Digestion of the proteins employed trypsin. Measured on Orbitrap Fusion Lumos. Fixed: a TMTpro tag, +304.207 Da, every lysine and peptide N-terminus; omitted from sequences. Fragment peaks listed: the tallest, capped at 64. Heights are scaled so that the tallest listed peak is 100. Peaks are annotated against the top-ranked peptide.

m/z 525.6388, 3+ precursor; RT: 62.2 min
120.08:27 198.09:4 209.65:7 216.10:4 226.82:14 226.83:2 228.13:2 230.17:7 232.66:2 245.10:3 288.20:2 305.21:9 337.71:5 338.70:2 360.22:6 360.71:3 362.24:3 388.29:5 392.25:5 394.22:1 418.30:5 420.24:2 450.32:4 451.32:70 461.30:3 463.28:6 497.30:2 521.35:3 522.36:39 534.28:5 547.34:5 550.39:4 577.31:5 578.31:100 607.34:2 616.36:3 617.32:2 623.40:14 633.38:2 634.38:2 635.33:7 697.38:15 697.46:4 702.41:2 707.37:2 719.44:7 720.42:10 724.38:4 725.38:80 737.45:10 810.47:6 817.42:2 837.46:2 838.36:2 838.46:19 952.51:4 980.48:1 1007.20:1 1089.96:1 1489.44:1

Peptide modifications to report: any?
No, none to report.

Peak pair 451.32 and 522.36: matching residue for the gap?
Here the gap is 71.04, a match for alanine (A) with its residue mass of 71.04.

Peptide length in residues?
Length: 9 residues.

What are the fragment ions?
451.32 y1 +K | 522.36 y2 +A | 623.40 y3 +T | 737.45 y4 +N | 392.25 b1 +S | 463.28 b2 +A | 578.31 b3 +D | 725.38 b4 +F | 838.46 b5 +L | 952.51 b6 +N | 719.44 y4-H2O | 720.42 y4-NH3 | 360.22 y4-H2O++ | 360.71 y4-NH3++ | 707.37 b4-H2O | 697.38 a4 | 810.47 a5 | 198.09 int NT-H2O | 216.10 int NT | 228.13 int LN | 120.08 imm. F | 305.21 tag ion

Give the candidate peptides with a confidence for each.
SADFLNTAK [0.99]

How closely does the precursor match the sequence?
A theoretical m/z of 525.6393 puts the error at -1.0 ppm.

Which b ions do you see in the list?
b1, b2, b3, b4, b5 and b6.